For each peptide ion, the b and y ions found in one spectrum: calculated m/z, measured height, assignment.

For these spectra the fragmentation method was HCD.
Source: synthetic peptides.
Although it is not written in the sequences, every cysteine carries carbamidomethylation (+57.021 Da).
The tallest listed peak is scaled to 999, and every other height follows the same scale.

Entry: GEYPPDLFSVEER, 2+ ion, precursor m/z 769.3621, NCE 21
175.119 4 y1;
187.071 13 b2;
304.162 7 y2;
350.135 40 b3;
433.204 10 y3;
447.187 30 b4;
532.273 4 y4;
544.240 2 b5;
546.272 6 y9++;
594.798 999 y10++;
619.305 18 y5;
676.330 214 y11++;
740.851 2 y12++;
766.373 27 y6;
772.351 16 b7;
879.457 11 y7;
919.420 12 b8;
994.484 5 y8;
1006.452 2 b9;
1091.537 81 y9;
1105.520 5 b10;
1188.589 108 y10;
1234.563 3 b11;
1351.653 7 y11;
1363.605 1 b12

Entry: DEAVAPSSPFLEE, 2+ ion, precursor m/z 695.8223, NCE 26
148.060 407 y1;
245.077 404 b2;
277.103 220 y2;
316.114 999 b3;
390.187 94 y3;
415.182 628 b4;
486.219 469 b5;
583.272 35 b6;
634.308 361 y5;
721.340 99 y6;
757.336 130 b8;
905.425 905 y8;
976.462 443 y9;
1001.457 146 b10;
1075.531 32 y10;
1114.542 135 b11;
1243.584 69 b12

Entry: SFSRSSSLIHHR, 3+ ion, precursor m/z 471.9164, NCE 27
156.593 26 y2++;
175.119 269 y1;
225.122 468 y3++;
235.108 95 b2;
281.664 169 y4++;
312.178 370 y2;
338.206 41 y5++;
381.722 28 y6++;
426.714 55 b8++;
449.237 999 y3;
468.754 35 y8++;
483.256 48 b9++;
551.786 117 b10++;
562.321 301 y4;
590.321 407 y10++;
620.315 113 b11++;
652.305 48 b6;
663.855 88 y11++;
675.405 48 y5;
739.337 211 b7;
762.437 22 y6;
852.421 577 b8;
965.505 306 b9;
1102.564 53 b10

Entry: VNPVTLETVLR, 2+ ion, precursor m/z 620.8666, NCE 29
175.119 46 y1;
214.119 248 b2;
288.203 19 y2;
311.171 83 b3;
387.271 29 y3;
410.240 25 b4;
488.319 87 y4;
511.287 7 b5;
514.311 999 y9++;
571.332 46 y10++;
617.362 205 y5;
730.446 205 y6;
831.493 848 y7;
930.562 138 y8;
1027.615 738 y9;
1141.658 14 y10